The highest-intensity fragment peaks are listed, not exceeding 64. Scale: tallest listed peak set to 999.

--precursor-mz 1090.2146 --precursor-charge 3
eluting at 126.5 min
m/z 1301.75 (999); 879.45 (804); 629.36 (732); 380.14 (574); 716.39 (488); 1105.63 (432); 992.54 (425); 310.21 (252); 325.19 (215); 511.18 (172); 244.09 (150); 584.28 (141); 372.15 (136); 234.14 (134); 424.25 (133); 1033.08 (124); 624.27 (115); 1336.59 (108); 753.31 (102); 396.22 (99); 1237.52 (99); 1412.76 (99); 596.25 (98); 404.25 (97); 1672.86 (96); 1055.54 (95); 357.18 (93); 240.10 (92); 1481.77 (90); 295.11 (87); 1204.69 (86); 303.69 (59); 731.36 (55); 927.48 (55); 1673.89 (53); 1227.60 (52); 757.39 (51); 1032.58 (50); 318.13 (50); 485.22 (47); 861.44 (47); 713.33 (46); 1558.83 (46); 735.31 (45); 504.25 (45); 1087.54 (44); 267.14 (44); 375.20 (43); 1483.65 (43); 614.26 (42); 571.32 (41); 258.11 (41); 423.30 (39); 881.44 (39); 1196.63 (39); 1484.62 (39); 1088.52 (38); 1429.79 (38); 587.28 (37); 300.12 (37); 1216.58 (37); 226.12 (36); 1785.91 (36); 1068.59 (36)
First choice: SEYMIEC(+57.02)PNLVFINEQPVLIYSPQGLSK, 0.99
Modified residues: carbamidomethylation on C7 | Chemical formula: C148H230N34O45S2 | Calculated monoisotopic mass: 3267.6196 Da | Error: +0.7 ppm | Explained intensity: 81% | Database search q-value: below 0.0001
Assignments: 1301.75 (y12), 879.45 (y8), 629.36 (y6), 380.14 (b3), 716.39 (y7), 1105.63 (y10), 992.54 (y9), 310.21 (int(PVL)), 325.19 (int(PNL)), 511.18 (b4), 244.09 (int(NE)), 372.15 (int(NEQ)), 234.14 (y2), 424.25 (int(PNLV)), 624.27 (b5), 1336.59 (b11), 753.31 (b6), 396.22 (int(PQGL)), 1237.52 (b10), 1412.76 (y13-NH3), 404.25 (y4), 357.18 (int(INE)), 240.10 (int(EQ-H2O)), 295.11 (int(YM)), 1204.69 (y11), 861.44 (y8-H2O), 1558.83 (y14), 735.31 (b6-H2O), 375.20 (int(FIN)), 1483.65 (b12), 571.32 (int(PNLVF)), 258.11 (int(EQ)), 423.30 (int(PVLI)), 1429.79 (y13), 226.12 (int(QP))

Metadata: The material is from Streptococcus mutans serotype C. Enzymatic digestion was performed using trypsin. Tandem mass spectra were obtained on Q Exactive HF.